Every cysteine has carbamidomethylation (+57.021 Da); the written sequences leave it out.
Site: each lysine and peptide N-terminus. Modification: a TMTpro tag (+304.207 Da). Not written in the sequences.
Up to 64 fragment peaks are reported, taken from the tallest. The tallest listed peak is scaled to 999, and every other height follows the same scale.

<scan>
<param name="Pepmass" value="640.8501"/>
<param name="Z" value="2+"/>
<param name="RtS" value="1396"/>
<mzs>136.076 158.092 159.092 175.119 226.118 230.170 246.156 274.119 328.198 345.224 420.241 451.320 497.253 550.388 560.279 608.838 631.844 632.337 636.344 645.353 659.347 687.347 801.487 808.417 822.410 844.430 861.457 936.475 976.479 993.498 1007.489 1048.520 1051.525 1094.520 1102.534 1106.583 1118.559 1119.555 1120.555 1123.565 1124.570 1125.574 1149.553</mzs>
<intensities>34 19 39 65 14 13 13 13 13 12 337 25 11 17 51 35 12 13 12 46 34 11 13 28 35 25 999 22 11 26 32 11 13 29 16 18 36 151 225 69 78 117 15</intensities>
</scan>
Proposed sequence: DPQYQGLR
Certainty: 98%
Mass error: +0.9 ppm
Share of listed intensity explained: 61%
Backbone bonds with an ion: 6 of 7
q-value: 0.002
Species: Mus musculus
Neutral mass: 1279.686 Da
Residues whose order the peaks leave open: P2-Q3
Ion assignments: 136.076 = Y immonium, 158.092 = y1-NH3, 175.119 = y1, 226.118 = int PQ, 328.198 = y3-NH3, 345.224 = y3, 420.241 = b1, 631.844 = precursor-H2O^2+, 632.337 = precursor-NH3^2+, 636.344 = y5, 645.353 = b3, 687.347 = int PQYQGL, 808.417 = b4, 844.430 = y7-NH3, 861.457 = y7, 936.475 = b5, 993.498 = b6, 1106.583 = b7

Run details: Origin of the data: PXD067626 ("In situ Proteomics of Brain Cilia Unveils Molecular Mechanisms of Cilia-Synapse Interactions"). Source organism: Mus musculus. The sample: extract: streptavidin-enriched biotinylated proteins; fraction: fraction 3. Protease for the digest: trypsin. These are HCD spectra.